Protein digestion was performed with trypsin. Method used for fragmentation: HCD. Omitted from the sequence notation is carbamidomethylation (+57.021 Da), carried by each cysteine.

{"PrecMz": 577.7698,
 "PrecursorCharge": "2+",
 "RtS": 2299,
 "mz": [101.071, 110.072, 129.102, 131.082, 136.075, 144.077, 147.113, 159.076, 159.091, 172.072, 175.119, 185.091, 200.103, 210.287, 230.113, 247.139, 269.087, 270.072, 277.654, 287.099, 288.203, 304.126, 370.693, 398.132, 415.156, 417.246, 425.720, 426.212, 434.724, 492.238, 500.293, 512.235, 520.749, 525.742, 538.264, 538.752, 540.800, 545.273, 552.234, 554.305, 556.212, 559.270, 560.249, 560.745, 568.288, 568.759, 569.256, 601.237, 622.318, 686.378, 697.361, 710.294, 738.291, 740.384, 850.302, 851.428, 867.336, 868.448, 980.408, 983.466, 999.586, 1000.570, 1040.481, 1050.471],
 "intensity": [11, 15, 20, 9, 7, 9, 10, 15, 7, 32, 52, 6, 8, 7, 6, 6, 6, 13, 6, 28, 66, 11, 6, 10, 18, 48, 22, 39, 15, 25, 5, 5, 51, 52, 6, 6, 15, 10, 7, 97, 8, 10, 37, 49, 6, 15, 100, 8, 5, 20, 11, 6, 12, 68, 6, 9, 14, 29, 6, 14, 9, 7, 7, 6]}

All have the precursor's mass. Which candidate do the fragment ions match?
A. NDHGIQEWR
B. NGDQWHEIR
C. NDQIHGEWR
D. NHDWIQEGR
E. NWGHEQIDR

Choice B (NGDQWHEIR). Matched b and y ions by option: 4 for A, 19 for B, 4 for C, 4 for D and 4 for E.

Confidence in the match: confident, 99%
Peak assignments: immonium Q at 101.07; immonium H at 110.07; a2 at 144.08; immonium W at 159.09; b2 at 172.07; y1 at 175.12; b3-18 at 269.09; b3-17 at 270.07; y4^2+ at 277.65; b3 at 287.10; y2 at 288.20; y5^2+ at 370.69; b4-17 at 398.13; b4 at 415.16; y3 at 417.25; y6-18^2+ at 425.72; y6-17^2+ at 426.21; y6^2+ at 434.72; y7^2+ at 492.24; y8-17^2+ at 512.24; y8^2+ at 520.75; y4 at 554.31; precursor-18^2+ at 568.76; precursor-17^2+ at 569.26; b5 at 601.24; b6 at 738.29; y5 at 740.38; b7 at 867.34; y6 at 868.45; y7 at 983.47; y8 at 1040.48